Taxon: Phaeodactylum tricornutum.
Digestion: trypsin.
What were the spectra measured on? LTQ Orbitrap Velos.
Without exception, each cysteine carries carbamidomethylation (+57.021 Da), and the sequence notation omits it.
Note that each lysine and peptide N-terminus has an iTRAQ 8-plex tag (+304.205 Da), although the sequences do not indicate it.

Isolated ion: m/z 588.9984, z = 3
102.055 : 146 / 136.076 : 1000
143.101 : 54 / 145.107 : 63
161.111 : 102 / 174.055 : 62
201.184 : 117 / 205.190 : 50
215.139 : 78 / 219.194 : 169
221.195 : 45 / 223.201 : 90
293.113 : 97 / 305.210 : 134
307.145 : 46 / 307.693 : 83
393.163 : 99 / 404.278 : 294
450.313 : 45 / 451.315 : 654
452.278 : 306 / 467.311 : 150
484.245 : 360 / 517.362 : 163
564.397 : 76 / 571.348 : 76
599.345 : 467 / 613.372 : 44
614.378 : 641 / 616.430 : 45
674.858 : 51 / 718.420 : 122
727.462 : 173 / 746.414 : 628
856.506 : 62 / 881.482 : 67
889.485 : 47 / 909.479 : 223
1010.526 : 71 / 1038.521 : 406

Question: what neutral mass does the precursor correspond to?
The expression (m/z − 1.00728) × 3 evaluates to 1763.973 Da.

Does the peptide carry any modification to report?
No.

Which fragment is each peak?
102.06,immonium E
136.08,immonium Y
293.11,int(YE)
305.21,tag ion
307.69,y2(2+)
451.32,y1
452.28,b1
571.35,a2
599.35,b2
614.38,y2
718.42,a3
727.46,y3
746.41,b3
856.51,y4
881.48,a4
909.48,b4
1010.53,a5
1038.52,b5

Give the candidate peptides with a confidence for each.
FFFYEIYK
Conf.: secure, 99%

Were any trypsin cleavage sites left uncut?
Zero.